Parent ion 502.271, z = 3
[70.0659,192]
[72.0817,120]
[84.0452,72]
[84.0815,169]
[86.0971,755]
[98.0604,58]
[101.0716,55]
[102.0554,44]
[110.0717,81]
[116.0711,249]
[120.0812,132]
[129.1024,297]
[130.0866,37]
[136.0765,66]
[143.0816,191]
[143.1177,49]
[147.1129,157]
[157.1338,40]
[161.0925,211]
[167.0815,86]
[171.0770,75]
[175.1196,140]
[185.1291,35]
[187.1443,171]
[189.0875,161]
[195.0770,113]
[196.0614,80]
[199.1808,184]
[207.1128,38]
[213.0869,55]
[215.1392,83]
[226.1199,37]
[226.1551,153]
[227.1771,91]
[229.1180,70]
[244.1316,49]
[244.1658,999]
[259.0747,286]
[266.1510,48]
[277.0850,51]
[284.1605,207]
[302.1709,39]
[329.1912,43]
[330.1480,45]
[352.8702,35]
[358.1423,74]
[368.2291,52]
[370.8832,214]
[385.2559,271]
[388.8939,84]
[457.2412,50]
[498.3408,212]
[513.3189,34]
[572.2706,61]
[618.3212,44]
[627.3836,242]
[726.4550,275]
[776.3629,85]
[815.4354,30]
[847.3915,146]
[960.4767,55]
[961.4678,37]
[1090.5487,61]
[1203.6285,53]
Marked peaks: 70.07 P immonium, 72.08 V immonium, 84.08 K-NH3 immonium, 86.10 L/I immonium, 120.08 F immonium, 129.10 y1-H2O, 130.09 y1-NH3, 147.11 y1, 161.09 a2, 171.08 b2-H2O, 189.09 b2, 226.16 y2-H2O, 244.17 y2, 284.16 b3-H2O, 302.17 b3, 457.24 int(DKVN), 815.44 y7, 1090.55 y10, 1203.63 y11
Proposed peptides:
1) STLLAGFDKVNDPK - probable, 85%
2) something unlisted - unlikely, 15%
Chemical formula: C67H109N17O22
Intensity explained: 46%
Backbone bonds with an ion: 6 of 13
Source protein: Acyl carrier protein (BJF96_g8244, A0A2J8DNK9)
Residues: 63-76
Organism: Verticillium dahliae
Precursor neutral mass: 1503.791 Da
Residues whose order the peaks leave open: S1-T2, A5-F7, D8-D12

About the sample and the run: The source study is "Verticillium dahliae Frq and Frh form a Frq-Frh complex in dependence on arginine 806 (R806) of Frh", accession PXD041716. The specimen is from Verticillium dahliae JR2. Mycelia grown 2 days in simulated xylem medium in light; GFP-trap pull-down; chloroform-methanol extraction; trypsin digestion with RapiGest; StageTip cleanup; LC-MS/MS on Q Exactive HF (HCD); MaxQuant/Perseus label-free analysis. Sample conditions: strain: JR2; material: mycelium; medium: simulated xylem medium; time: 2 days; extract: GFP pull-down eluate. Protein digestion was performed with trypsin. Mass spectrometer used: Q Exactive HF. Note that fragments of known charge are reported as if singly charged.